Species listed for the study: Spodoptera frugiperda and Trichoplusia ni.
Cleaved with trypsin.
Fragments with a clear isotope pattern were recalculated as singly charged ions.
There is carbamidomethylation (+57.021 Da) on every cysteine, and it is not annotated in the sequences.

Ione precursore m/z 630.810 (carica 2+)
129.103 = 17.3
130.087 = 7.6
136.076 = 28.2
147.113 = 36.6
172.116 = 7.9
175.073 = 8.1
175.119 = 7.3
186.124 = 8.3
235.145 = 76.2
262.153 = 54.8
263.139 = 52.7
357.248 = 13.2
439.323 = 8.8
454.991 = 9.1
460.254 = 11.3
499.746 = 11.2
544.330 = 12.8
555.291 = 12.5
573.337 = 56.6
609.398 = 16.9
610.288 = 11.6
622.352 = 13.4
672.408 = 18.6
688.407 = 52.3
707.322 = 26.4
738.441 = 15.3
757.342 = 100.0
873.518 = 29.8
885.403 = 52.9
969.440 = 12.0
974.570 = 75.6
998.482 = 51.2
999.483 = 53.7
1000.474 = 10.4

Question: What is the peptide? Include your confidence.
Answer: YVLQGHWDSR
Reliability: high

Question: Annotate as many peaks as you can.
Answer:
immonium Y	136.076
y_1	175.119
a_2	235.145
y_2	262.153
b_2	263.139
y_8²⁺	499.746
y_6	757.342
y_7	885.403
y_8	998.482
b_8	999.483

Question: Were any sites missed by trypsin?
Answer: Count: 0.